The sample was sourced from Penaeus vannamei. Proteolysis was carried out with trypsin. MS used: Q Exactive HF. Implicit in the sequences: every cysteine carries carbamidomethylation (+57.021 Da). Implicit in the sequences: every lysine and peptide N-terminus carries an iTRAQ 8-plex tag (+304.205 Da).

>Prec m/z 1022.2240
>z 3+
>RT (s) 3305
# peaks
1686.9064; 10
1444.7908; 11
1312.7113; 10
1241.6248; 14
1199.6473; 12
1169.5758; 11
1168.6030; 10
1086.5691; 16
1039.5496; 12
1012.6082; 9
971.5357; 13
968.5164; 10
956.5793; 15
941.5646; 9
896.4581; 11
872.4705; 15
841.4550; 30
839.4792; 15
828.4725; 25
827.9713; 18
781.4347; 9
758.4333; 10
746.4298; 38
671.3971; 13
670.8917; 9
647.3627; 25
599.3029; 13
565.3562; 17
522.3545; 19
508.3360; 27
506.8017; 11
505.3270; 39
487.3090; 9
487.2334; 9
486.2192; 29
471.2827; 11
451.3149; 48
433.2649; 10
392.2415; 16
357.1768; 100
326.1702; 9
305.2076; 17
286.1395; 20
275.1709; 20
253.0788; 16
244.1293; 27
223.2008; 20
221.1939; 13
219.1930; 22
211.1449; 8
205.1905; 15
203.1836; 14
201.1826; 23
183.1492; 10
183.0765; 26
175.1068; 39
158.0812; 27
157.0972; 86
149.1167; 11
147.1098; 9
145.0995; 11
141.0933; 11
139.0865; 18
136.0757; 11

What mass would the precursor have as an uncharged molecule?
3063.650 Da, calculated as (m/z − 1.00728) × 3.

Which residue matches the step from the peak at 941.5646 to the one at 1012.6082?
That is a gap of 71.0436, so it matches alanine (A) (residue mass 71.0371).

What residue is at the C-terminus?
It is lysine (K).

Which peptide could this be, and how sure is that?
1. SLPPEIASQLSNLELEAESTEAK | 99%

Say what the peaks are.
  392.2415 b1
  451.3149 y1
  487.3090 b2-H2O
  505.3270 b2
  522.3545 y2
  828.4725 b5
  839.4792 y5
  941.5646 b6
  968.5164 y6
  1012.6082 b7
  1039.5496 y7
  1168.6030 y8

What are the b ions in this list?
b1, b2, b5, b6 and b7.